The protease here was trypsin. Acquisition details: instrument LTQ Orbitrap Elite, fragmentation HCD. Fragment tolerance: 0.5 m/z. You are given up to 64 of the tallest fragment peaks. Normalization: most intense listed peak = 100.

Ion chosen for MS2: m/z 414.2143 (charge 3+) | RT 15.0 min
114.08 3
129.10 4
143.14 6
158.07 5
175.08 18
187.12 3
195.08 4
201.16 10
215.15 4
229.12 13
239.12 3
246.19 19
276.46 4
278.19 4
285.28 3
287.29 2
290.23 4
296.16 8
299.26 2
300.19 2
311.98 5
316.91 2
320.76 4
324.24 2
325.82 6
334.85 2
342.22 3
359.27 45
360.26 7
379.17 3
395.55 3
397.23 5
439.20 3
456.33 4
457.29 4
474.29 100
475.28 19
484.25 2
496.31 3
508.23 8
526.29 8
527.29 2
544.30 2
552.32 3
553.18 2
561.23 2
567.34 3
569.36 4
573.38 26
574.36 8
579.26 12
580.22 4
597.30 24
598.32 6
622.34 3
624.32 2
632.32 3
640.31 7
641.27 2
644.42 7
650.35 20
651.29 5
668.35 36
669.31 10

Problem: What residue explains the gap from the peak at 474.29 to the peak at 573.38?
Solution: Between the peaks lies a gap of 99.09, matching valine (V), for which the residue mass is 99.07.

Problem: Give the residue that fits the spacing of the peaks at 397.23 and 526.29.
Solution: Measured gap 129.06 versus residue mass 129.04: a match to glutamate (E).

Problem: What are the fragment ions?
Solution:
mz,ion
175.08,y1
246.19,y2
359.27,y3
474.29,y4
573.38,y5
644.42,y6
296.16,b3
397.23,b4
526.29,b5
597.30,b6
668.35,b7
229.12,y2-NH3
456.33,y4-H2O
379.17,b4-H2O
508.23,b5-H2O
579.26,b6-H2O
650.35,b7-H2O
360.26,y3+i
475.28,y4+i
527.29,b5+i
574.36,y5+i
580.22,b6-H2O+i
598.32,b6+i
651.29,b7-H2O+i
669.31,b7+i

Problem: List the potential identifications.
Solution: TGHTEAAVDLAR
Confidence in the match: very strong

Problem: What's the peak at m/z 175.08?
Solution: What appears at m/z 175.08 is y1, namely the last residue (R), charge 1+.

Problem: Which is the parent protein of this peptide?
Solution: Riboflavin biosynthesis protein RibBA (ribBA, B8I3K8, Ruminiclostridium cellulolyticum), residues 140 to 151.

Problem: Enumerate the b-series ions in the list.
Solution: b3, b4, b5, b6 and b7.

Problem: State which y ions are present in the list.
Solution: y1, y2, y3, y4, y5 and y6.